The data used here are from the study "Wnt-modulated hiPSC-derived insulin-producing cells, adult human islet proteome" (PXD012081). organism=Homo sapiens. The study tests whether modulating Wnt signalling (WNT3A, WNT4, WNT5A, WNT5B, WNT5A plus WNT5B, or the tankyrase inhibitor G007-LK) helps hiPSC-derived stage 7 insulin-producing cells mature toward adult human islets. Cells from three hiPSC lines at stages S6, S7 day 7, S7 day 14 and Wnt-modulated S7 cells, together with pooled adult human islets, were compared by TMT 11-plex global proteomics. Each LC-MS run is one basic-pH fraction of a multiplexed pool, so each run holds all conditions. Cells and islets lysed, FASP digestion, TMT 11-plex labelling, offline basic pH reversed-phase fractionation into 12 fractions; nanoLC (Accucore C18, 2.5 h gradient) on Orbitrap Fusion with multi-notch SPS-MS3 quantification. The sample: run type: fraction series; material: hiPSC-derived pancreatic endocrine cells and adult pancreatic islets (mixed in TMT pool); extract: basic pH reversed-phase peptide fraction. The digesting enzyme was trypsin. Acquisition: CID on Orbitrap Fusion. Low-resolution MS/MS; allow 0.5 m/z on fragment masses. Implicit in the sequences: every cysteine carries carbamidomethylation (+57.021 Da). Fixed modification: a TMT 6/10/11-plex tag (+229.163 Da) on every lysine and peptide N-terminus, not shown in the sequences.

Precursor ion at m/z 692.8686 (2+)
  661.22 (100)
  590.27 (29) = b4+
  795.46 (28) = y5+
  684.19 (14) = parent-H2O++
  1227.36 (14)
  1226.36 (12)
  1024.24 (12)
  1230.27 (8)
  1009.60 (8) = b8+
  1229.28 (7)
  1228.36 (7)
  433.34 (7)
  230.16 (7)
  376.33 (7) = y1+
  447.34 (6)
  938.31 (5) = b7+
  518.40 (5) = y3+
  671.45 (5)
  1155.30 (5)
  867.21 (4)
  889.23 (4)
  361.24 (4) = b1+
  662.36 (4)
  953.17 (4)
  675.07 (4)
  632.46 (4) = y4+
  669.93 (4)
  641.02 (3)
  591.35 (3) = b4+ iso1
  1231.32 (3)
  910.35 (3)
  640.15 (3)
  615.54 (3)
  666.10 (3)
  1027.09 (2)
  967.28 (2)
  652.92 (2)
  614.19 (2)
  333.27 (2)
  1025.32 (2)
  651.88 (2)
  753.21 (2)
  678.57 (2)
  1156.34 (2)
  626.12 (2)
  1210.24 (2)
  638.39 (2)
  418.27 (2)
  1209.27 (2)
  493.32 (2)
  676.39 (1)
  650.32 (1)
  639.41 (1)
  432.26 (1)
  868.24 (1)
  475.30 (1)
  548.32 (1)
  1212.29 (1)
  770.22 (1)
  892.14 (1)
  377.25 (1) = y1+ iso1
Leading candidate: MGGDYNAAK 0.99
Modified residues: only the fixed ones; Formula: C54[13C]8H99N13[15N]2O18S; Theoretical neutral mass: 1383.7222 Da; Error: +0.3 ppm; Explained intensity: 28%; Cleavages seen: 6 of 8; Observed mass: 1383.723 Da; Stretches of unproven order: G2-D4